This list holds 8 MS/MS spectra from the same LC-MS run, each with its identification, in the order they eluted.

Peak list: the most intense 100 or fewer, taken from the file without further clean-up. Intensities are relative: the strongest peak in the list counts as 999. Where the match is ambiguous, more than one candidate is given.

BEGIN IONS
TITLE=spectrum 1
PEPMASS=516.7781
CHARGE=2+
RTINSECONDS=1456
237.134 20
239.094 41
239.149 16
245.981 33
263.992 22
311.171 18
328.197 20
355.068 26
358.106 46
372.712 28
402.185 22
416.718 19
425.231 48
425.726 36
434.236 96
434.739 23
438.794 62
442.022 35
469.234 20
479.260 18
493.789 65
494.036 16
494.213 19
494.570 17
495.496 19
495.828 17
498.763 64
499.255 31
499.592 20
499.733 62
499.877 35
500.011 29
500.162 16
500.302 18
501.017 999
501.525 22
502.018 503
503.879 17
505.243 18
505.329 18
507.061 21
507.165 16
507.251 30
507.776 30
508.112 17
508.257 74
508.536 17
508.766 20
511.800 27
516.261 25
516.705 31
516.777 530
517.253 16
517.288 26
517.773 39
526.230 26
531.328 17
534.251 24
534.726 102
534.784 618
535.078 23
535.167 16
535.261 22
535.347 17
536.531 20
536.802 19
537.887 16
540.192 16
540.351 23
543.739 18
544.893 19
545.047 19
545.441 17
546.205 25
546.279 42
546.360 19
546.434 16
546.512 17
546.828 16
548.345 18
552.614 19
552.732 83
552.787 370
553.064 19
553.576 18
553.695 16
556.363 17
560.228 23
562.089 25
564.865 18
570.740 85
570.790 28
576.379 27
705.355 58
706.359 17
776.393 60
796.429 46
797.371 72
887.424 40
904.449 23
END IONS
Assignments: 239.149 (b2-H2O), 311.171 (b3-NH3), 328.197 (b3), 425.231 (b8-H2O^2), 425.726 (b8-NH3^2), 434.236 (b8^2), 434.739 (b8^2 13C), 479.260 (y4), 507.776 (p-H2O^2), 508.257 (p-NH3^2), 516.777 (p^2), 705.355 (y6), 706.359 (y6 13C), 776.393 (y7), 796.429 (b7), 887.424 (y8-NH3), 904.449 (y8)
Ranked matches:
1. KQAPENKAF, probable, 90%
Monoisotopic mass: 1031.5400 Da
Protein's organism: Homo sapiens
Precursor neutral mass: 1031.542 Da
Order not shown by the fragments: P4-E5, N6-K7

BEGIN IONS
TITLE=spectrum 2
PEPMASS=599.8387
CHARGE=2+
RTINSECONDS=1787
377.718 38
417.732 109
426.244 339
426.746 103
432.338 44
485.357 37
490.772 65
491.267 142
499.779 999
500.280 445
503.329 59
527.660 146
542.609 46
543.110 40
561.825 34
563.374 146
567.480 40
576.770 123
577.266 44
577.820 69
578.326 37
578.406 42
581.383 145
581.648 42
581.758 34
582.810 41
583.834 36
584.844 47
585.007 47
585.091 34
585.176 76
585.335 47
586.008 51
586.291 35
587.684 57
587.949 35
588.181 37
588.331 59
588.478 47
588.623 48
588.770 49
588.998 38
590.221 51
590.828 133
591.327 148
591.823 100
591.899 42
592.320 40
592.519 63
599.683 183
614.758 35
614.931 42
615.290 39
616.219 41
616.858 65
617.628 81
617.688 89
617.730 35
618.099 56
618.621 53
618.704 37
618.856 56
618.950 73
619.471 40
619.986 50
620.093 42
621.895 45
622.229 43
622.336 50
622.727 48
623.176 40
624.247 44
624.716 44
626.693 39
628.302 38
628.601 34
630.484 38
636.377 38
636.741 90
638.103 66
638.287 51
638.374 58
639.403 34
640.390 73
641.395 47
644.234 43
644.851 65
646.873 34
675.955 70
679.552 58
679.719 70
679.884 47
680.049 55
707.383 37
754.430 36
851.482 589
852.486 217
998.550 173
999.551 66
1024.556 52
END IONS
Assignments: 377.718 (y6^2), 417.732 (y7-NH3^2), 426.244 (y7^2), 426.746 (y7^2 13C), 490.772 (y8-H2O^2), 491.267 (y8-NH3^2), 499.779 (y8^2), 500.280 (y8^2 13C), 503.329 (y4), 590.828 (p-H2O^2), 591.327 (p-NH3^2), 640.390 (y5), 641.395 (y5 13C), 754.430 (y6), 851.482 (y7), 852.486 (y7 13C), 998.550 (y8), 999.551 (y8 13C), 1024.556 (b9)
Ranked matches:
1. TVFPNHTVKR, confident, 99%
Monoisotopic mass: 1197.6618 Da
Protein's organism: Homo sapiens
Precursor neutral mass: 1197.663 Da
Order not shown by the fragments: T1-V2, T7-K9

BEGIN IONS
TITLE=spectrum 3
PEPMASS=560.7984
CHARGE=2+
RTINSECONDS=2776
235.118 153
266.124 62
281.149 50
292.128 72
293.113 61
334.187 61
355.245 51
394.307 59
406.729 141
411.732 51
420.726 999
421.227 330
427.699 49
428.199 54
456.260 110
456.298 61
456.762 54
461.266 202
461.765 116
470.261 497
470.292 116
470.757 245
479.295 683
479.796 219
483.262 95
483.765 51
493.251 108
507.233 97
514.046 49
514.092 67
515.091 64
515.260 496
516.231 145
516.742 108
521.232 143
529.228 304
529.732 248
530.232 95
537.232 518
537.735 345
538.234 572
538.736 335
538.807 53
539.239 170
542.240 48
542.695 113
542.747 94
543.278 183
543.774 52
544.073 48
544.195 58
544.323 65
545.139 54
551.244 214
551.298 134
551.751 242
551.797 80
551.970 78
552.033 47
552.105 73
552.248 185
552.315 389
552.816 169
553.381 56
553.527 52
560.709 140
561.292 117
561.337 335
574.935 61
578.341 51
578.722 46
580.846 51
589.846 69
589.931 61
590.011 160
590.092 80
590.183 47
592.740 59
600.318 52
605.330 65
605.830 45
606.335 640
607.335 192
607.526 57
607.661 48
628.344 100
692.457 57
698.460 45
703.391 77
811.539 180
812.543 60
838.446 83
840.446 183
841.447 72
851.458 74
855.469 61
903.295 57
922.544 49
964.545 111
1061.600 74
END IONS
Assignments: 266.124 (b2), 281.149 (y2), 334.187 (internal PHV), 420.726 (b7^2), 421.227 (b7^2 13C), 470.261 (b8^2), 493.251 (b4), 515.260 (y4), 578.341 (a5), 606.335 (b5), 607.335 (b5 13C), 628.344 (y5), 703.391 (b6), 838.446 (y7-NH3), 840.446 (b7), 841.447 (b7 13C), 855.469 (y7)
Ranked matches:
1. HQQVIPHVY, confident, 99%
Monoisotopic mass: 1119.5825 Da
Protein's organism: Homo sapiens
Precursor neutral mass: 1119.582 Da
Order not shown by the fragments: H1-Q2, Q3-V4

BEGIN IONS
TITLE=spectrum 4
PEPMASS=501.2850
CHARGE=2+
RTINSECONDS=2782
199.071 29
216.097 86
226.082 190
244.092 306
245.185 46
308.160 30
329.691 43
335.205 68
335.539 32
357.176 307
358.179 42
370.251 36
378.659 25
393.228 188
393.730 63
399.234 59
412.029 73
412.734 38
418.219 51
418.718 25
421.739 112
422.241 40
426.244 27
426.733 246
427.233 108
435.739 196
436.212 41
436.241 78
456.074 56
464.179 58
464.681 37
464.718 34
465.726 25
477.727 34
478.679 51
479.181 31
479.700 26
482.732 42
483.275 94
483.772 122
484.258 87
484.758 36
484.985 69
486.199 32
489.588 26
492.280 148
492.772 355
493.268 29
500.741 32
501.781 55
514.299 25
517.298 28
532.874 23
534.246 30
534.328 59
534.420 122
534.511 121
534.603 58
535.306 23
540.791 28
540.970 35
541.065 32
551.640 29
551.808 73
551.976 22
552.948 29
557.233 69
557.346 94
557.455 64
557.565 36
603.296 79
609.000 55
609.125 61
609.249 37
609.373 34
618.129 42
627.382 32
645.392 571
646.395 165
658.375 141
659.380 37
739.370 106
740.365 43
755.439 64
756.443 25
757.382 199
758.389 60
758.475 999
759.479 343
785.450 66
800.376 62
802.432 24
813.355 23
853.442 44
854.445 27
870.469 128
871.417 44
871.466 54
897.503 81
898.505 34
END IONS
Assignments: 216.097 (a2), 226.082 (b2-H2O), 244.092 (b2), 245.185 (y2), 357.176 (b3), 358.179 (b3 13C), 426.733 (b8-H2O^2), 427.233 (b8-H2O^2 13C), 435.739 (b8^2), 436.241 (b8^2 13C), 492.280 (p-H2O^2), 492.772 (p-NH3^2), 517.298 (y5), 627.382 (y6-H2O), 645.392 (y6), 646.395 (y6 13C), 739.370 (b7-H2O), 757.382 (b7), 758.389 (b7 13C), 758.475 (y7), 759.479 (y7 13C), 853.442 (b8-NH3), 854.445 (b8-NH3 13C), 870.469 (b8), 871.466 (b8 13C)
Ranked matches:
1. NEIKNGTIL, confident, 98%
Monoisotopic mass: 1000.5553 Da
Protein's organism: Homo sapiens
Precursor neutral mass: 1000.555 Da
Order not shown by the fragments: N1-E2, N5-T7

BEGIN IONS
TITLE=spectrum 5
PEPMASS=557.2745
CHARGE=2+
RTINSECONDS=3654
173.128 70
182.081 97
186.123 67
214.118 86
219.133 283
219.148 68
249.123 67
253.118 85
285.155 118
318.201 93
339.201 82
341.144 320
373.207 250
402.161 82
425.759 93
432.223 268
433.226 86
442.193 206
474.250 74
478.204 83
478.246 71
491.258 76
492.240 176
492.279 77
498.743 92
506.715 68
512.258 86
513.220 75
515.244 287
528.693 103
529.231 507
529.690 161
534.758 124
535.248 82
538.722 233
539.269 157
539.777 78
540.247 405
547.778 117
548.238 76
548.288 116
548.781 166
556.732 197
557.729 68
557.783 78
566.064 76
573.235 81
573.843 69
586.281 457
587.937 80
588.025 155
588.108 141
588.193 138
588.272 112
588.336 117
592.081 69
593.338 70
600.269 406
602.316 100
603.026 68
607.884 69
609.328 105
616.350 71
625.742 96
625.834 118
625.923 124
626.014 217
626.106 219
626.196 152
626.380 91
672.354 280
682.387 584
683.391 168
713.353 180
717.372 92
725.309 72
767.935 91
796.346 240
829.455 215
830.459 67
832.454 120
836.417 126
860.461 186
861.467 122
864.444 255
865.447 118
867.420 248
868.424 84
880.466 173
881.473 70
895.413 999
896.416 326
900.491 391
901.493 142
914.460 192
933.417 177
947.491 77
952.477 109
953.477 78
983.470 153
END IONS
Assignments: 219.133 (y2), 318.201 (y3), 442.193 (b4), 672.354 (y7), 725.309 (b7), 796.346 (b8), 867.420 (a9), 868.424 (a9 13C), 895.413 (b9), 896.416 (b9 13C)
Ranked matches:
1. SEPQDPAAVSL, probable, 90%
Monoisotopic mass: 1112.5350 Da
Precursor neutral mass: 1112.534 Da
Order not shown by the fragments: S1-Q4, D5-A7, S10-L11

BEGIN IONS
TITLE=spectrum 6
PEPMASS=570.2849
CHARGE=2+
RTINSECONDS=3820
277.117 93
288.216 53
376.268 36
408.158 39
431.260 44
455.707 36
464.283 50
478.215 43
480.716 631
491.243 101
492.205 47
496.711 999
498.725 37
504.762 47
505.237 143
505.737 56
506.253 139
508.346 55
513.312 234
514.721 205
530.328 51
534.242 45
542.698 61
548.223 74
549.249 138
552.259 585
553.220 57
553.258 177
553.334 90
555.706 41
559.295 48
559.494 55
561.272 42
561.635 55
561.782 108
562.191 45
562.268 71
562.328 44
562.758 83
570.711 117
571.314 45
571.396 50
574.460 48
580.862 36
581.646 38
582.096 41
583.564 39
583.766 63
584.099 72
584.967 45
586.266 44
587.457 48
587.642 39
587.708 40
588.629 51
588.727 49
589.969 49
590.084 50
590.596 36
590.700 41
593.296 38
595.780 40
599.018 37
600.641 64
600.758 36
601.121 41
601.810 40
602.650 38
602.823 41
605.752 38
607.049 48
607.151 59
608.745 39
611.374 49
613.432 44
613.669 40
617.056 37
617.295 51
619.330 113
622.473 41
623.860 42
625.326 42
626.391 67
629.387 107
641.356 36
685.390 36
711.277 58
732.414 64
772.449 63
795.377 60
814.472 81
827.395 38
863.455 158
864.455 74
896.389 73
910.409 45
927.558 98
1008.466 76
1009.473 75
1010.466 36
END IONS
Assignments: 277.117 (b2), 408.158 (b3), 619.330 (y5), 732.414 (y6), 863.455 (y7), 864.455 (y7 13C), 1008.466 (b8), 1009.473 (b8 13C)
Ranked matches:
1. FEMITKEEL, probable, 90%
Monoisotopic mass: 1138.5580 Da
Protein's organism: Homo sapiens
Precursor neutral mass: 1138.555 Da
Order not shown by the fragments: F1-E2, T5-E8

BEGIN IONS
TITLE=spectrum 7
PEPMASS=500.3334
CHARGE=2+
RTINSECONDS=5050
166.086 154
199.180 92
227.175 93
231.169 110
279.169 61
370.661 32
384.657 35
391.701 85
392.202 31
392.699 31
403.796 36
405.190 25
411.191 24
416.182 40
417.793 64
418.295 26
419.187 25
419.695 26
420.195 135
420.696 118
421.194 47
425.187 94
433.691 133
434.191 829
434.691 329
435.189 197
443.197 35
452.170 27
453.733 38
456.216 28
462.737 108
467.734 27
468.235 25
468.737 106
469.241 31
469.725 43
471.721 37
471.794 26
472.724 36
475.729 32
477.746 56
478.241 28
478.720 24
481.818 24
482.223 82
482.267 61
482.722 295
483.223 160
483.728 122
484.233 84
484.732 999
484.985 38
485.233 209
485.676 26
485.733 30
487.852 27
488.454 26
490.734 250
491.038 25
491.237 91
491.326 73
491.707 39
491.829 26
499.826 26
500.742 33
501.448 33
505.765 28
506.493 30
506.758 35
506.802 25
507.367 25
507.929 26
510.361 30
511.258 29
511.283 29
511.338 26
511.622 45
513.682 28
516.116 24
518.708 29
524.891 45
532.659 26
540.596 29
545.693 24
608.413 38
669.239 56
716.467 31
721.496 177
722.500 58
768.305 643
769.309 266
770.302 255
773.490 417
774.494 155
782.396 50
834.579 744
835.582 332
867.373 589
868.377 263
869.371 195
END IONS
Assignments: 166.086 (y1), 199.180 (a2), 227.175 (b2), 279.169 (y2), 417.793 (b8^2), 418.295 (b8^2 13C), 491.326 (y4), 608.413 (b6), 716.467 (y6), 721.496 (b7), 722.500 (b7 13C), 773.490 (y7), 774.494 (y7 13C), 834.579 (b8), 835.582 (b8 13C)
Ranked matches:
1. LLGPKVLLF, confident, 99%
Monoisotopic mass: 998.6528 Da
Protein's organism: Homo sapiens
Precursor neutral mass: 998.652 Da
Order not shown by the fragments: P4-K5

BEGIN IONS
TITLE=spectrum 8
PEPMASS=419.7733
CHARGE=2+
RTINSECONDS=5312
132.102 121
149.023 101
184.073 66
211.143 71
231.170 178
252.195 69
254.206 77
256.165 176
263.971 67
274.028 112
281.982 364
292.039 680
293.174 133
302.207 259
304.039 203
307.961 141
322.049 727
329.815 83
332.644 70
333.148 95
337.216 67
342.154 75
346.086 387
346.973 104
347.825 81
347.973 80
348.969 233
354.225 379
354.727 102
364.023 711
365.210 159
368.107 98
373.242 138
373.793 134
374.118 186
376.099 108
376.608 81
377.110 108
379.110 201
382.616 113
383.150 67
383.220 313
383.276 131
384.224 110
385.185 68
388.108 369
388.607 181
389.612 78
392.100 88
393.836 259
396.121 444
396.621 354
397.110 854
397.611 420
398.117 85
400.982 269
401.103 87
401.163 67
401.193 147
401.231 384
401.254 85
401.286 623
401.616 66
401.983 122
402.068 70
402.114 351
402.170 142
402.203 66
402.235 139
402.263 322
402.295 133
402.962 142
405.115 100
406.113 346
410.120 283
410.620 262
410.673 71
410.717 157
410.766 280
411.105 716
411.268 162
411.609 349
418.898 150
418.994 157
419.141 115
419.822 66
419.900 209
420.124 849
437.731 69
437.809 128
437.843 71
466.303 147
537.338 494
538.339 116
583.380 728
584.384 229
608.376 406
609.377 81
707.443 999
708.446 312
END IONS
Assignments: 132.102 (y1), 231.170 (y2), 256.165 (b3), 302.207 (y3), 373.242 (y4), 410.766 (p-H2O^2), 411.268 (p-H2O^2 13C), 466.303 (b5), 537.338 (b6), 538.339 (b6 13C), 583.380 (y6), 584.384 (y6 13C), 608.376 (b7), 609.377 (b7 13C), 707.443 (b8), 708.446 (b8 13C)
Ranked matches:
1. AAIPIAAVL, confident, 99%
Monoisotopic mass: 837.5324 Da
Protein's organism: Homo sapiens
Precursor neutral mass: 837.532 Da
Order not shown by the fragments: A1-I3, P4-I5

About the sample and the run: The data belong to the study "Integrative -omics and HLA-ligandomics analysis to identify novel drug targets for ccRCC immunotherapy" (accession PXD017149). This sample is of Homo sapiens origin. Conditions of this sample: material: tumor tissue; clinical group: clear cell renal cell carcinoma; extract: HLA class I peptides (W6/32 immunoprecipitation). Sample preparation did not include digestion with a protease. Fragmentation: CID; instrument: LTQ Orbitrap.